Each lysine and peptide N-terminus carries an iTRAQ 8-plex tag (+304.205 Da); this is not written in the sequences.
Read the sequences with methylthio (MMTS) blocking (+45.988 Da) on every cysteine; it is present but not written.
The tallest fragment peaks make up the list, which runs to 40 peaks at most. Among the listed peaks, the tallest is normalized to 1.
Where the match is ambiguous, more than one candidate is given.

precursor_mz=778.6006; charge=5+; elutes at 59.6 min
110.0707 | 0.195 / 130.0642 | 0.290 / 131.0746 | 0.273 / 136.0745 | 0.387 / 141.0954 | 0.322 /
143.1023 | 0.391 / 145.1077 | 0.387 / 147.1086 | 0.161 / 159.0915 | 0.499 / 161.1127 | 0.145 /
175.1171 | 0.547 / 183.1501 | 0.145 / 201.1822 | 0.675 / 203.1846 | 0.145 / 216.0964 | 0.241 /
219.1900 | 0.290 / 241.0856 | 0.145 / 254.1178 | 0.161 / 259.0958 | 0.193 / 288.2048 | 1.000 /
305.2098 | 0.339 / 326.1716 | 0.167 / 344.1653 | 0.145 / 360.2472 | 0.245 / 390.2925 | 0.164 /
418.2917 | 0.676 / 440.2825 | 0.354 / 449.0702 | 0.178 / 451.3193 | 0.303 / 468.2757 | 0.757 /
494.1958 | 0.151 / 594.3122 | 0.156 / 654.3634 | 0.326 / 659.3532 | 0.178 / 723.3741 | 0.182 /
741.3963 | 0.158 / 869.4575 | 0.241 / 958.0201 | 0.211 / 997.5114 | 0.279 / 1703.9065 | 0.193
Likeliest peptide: YWSQQIEESTTVVTTQSAEVGAAETTLTELRR [0.90]
PTMs: only the fixed ones | Mass error: -0.8 ppm | Share of listed intensity explained: 36% | Backbone bonds with an ion: 8 of 31 | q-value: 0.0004 | Protein: Keratin, type I cytoskeletal 18 (KRT18, P05783) | Location: 270-301 | Observed mass: 3887.967 Da | Stretches of unproven order: I6-Q16, S17-V20, G21-R31
Marked peaks: 175.1171 [y_1], 659.3532 [y_12 2+], 1703.9065 [y_16], 468.2757 [b_1], 654.3634 [b_2], 741.3963 [b_3], 869.4575 [b_4], 997.5114 [b_5], 958.0201 [y_18-H2O 2+], 723.3741 [b_3-H2O], 440.2825 [a_1], 136.0745 [immonium Y], 159.0915 [immonium W]

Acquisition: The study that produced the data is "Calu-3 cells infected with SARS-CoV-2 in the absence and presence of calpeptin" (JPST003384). Organism(s): Homo sapiens. Conditions of this sample: strain: Calu-3; material: cells. Digested with trypsin. The mass spectrometer used for acquisition was TripleTOF 5600.